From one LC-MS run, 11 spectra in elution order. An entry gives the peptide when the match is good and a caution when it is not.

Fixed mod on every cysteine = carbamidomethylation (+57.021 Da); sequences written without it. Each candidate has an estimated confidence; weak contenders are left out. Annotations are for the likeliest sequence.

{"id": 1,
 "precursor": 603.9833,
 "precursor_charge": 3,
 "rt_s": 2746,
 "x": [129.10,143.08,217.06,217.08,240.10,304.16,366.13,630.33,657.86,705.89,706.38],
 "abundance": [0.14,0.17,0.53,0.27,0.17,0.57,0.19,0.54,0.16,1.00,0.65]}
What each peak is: 304.16 = y_2; 705.89 = y_12++; 143.08 = b_2
Plausible peptides:
- AAEQPPEQLSVLKDER	60%

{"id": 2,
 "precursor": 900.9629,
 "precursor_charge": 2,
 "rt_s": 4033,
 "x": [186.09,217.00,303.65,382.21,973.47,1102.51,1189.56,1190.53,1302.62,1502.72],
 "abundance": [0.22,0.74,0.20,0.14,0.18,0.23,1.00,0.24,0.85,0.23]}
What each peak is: 973.47 = y_8; 1102.51 = y_9; 1189.56 = y_10; 1302.62 = y_11; 1502.72 = y_13; 186.09 = b_2; 382.21 = b_4-H2O
Plausible peptides:
- QGITVLSENLEEAQNR	90%
Mass error: +5.5 ppm
Species: Streptococcus mutans
Residues whose order the peaks leave open: Q1-G2, T4-V5, N9-R16

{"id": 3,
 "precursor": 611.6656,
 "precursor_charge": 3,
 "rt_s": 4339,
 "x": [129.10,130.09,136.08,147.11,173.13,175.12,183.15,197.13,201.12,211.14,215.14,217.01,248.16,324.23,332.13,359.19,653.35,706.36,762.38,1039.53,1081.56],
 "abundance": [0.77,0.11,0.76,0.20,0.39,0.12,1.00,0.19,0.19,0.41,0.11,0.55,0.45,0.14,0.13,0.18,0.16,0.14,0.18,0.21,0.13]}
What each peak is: 147.11 = y_1; 248.16 = y_2; 653.35 = y_5; 1039.53 = y_9; 762.38 = y_13++; 197.13 = b_2; 1081.56 = b_10; 129.10 = y_1-H2O; 130.09 = y_1-NH3; 359.19 = y_3-H2O; 136.08 = Y immonium
Plausible peptides:
- VPILFSHSEAVYIETK	90%
Mass error: +1.6 ppm
Species: Streptococcus mutans
Residues whose order the peaks leave open: V1-P2, L4-H7, S8-A10, Y12-E14

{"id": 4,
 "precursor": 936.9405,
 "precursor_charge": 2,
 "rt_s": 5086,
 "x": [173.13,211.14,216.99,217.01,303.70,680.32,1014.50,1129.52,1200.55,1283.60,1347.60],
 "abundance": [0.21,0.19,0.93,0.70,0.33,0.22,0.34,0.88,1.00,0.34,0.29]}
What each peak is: 1129.52 = y_9; 1200.55 = y_10
Plausible peptides:
- QM[Oxidation]LGQVALYDVDDFDK	60%

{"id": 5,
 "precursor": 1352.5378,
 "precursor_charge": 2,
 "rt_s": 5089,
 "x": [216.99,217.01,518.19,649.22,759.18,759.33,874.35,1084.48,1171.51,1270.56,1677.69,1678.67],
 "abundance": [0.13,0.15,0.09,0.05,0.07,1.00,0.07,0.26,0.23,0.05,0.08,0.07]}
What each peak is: 759.33 = y_6; 874.35 = y_7; 1084.48 = y_9; 1171.51 = y_10; 1677.69 = y_14; 518.19 = b_5-H2O; 649.22 = b_6-H2O
Plausible peptides:
- EGYGEMSCISCCVSPLDPENEDR	60%

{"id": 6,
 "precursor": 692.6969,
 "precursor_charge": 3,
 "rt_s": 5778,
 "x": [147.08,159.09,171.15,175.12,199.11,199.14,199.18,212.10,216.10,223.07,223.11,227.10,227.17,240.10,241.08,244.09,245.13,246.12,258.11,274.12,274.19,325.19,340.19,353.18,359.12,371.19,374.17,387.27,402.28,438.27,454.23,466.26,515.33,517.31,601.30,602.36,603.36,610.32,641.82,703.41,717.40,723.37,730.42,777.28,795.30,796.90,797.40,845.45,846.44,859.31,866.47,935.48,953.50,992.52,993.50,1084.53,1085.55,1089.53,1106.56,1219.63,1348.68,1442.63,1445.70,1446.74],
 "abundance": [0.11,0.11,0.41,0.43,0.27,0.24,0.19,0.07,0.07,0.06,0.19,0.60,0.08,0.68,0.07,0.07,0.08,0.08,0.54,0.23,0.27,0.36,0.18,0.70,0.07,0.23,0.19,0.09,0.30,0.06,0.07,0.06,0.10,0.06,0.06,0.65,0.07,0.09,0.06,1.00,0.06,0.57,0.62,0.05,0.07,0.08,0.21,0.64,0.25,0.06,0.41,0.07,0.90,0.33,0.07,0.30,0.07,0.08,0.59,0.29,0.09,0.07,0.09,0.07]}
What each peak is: 175.12 = y_1; 274.19 = y_2; 402.28 = y_3; 517.31 = y_4; 730.42 = y_6; 845.45 = y_7; 992.52 = y_8; 1106.56 = y_9; 1219.63 = y_10; 610.32 = y_10++; 1348.68 = y_11; 723.37 = y_12++; 796.90 = y_13++; 258.11 = b_2; 371.19 = b_3; 1089.53 = y_9-NH3; 240.10 = b_2-H2O; 241.08 = b_2-NH3; 353.18 = b_3-H2O; 466.26 = b_4-H2O; 953.50 = b_8-NH3; 199.11 = PE-CO internal; 199.18 = LI-CO internal; 227.10 = PE internal; 227.17 = LI internal; 245.13 = FP internal; 340.19 = PEI internal; 374.17 = FPE internal; 601.30 = PEINF internal
Plausible peptides:
- EQLIFPEINFDNVDKVR	99%
Mass error: +0.1 ppm
Species: Streptococcus mutans
Residues whose order the peaks leave open: E1-Q2, N12-V13
Likely also present: VVSWYDNEMSYTSQLVR [z=3] - 199.14 = b_2; 387.27 = y_3; 515.33 = y_4; 602.36 = y_5; 703.41 = y_6; 866.47 = y_7

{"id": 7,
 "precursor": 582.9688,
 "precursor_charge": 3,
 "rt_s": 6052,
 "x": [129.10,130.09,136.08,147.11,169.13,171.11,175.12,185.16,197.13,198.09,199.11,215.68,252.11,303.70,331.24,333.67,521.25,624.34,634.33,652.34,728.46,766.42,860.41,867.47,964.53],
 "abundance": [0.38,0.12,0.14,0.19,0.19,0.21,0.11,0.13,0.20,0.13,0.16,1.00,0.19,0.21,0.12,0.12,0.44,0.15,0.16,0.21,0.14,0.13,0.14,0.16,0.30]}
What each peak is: 147.11 = y_1; 766.42 = y_6; 867.47 = y_7; 964.53 = y_8; 252.11 = b_2; 652.34 = b_6; 129.10 = y_1-H2O; 130.09 = y_1-NH3; 521.25 = b_5-H2O; 634.33 = b_6-H2O
Plausible peptides:
- NHSISLMPTIDFLMK	90%
Mass error: +0.1 ppm
Species: Streptococcus mutans
Residues whose order the peaks leave open: N1-H2, S3-L6, I10-M14

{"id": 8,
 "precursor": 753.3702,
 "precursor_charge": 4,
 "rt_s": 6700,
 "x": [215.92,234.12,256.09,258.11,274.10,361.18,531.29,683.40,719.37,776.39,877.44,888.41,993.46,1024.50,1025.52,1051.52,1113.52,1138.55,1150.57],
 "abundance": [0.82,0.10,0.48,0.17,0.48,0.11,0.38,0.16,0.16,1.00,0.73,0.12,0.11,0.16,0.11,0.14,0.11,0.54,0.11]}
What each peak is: 361.18 = y_3; 531.29 = y_5; 719.37 = y_7; 776.39 = y_8; 877.44 = y_9; 1024.50 = y_10; 1138.55 = y_11; 274.10 = b_3; 256.09 = b_3-H2O
Plausible peptides:
- GSEIGDYIVEHQAVNFINFTGSTGIGER	90%
Mass error: +1.6 ppm
Species: Streptococcus mutans
Residues whose order the peaks leave open: G1-E3, I4-I17, S22-T23, G24-I25, G26-R28

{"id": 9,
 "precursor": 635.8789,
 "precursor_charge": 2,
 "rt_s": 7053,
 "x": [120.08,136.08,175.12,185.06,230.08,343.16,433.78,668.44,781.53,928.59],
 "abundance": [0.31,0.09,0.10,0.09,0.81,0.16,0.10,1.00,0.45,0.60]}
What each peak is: 175.12 = y_1; 668.44 = y_6; 781.53 = y_7; 928.59 = y_8; 230.08 = b_2; 343.16 = b_3; 120.08 = F immonium
Plausible peptides:
- DNIFLPLVLAR	99%
Mass error: -1.0 ppm
Residues whose order the peaks leave open: D1-N2, P6-A10

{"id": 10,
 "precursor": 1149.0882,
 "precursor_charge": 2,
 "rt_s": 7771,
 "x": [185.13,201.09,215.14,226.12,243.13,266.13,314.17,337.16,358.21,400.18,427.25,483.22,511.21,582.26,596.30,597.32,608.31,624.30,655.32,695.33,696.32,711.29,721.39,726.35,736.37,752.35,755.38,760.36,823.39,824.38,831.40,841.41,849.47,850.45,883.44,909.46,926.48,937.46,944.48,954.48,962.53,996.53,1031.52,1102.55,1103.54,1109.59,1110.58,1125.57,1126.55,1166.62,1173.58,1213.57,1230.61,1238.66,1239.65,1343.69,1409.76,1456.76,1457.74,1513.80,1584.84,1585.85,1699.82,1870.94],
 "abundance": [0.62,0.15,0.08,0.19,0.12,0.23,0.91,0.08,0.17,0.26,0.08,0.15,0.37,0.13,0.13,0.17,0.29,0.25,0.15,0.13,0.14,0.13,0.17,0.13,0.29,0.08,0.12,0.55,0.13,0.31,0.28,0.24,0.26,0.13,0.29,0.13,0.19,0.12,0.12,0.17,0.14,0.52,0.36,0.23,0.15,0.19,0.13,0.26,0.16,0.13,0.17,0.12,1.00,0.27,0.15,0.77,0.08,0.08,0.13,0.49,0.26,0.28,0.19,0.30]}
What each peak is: 760.36 = y_6; 831.40 = y_7; 944.48 = y_8; 1031.52 = y_9; 1102.55 = y_10; 1173.58 = y_11; 1230.61 = y_12; 1343.69 = y_13; 1456.76 = y_14; 1513.80 = y_15; 1584.84 = y_16; 850.45 = y_17++; 1870.94 = y_19; 185.13 = b_2; 314.17 = b_3; 427.25 = b_4; 841.41 = b_9; 954.48 = b_10; 926.48 = y_8-H2O; 1213.57 = y_12-NH3; 695.33 = b_7-H2O; 696.32 = b_7-NH3; 823.39 = b_9-H2O; 824.38 = b_9-NH3; 937.46 = b_10-NH3; 201.09 = AE internal; 215.14 = EL-CO internal; 243.13 = EL internal; 266.13 = HQ internal; 337.16 = AHQ internal; 400.18 = LGND internal; 1585.85 = y_16 isotope
Plausible peptides:
- IAELGNDAGIIGAASLAHQFLES	99%
Mass error: -3.5 ppm
Species: Streptococcus mutans
Residues whose order the peaks leave open: I1-A2, G5-N6, H18-S23

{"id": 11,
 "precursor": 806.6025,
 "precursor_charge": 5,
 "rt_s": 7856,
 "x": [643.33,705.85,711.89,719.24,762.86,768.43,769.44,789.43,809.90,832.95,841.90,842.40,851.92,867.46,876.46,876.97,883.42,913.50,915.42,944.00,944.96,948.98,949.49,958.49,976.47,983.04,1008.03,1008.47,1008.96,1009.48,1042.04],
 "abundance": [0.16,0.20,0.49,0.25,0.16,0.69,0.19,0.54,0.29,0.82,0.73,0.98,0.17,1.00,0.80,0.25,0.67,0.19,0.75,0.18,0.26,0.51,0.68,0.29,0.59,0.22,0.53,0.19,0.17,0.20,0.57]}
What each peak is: 762.86 = y_12++; 841.90 = y_14++; 915.42 = y_15++; 1008.47 = y_17++; 913.50 = b_9; 711.89 = b_14++; 768.43 = b_15++; 832.95 = b_16++; 876.46 = b_17++; 809.90 = y_14-CH4SO++; 883.42 = y_15-CH4SO++; 976.47 = y_17-CH4SO++; 867.46 = b_17-H2O++; 948.98 = b_18-H2O++; 949.49 = b_18-NH3++; 1042.04 = b_20-H2O++; 842.40 = y_14++ isotope
Plausible peptides:
- RTVALSGLDTLSHALESYVSVM[Oxidation]ASDFTRPWSM[Oxidation]EAIR	90%
Mass error: -0.3 ppm
Species: Streptococcus mutans
Residues whose order the peaks leave open: R1-D9, T10-A14, Y18-V19, S20-V21, A23-S24, D25-R36

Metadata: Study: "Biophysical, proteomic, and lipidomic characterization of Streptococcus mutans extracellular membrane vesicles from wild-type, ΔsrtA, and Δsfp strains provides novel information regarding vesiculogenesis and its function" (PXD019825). Sample organism: Streptococcus mutans serotype C. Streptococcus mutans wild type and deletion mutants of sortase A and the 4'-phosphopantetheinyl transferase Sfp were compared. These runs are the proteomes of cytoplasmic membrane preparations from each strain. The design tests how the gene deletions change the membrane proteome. Sample details: material: cytoplasmic membrane; medium: Terleckyj defined medium; genotype: sfp deletion. The digest was prepared with trypsin. What were the spectra measured on? Q Exactive HF.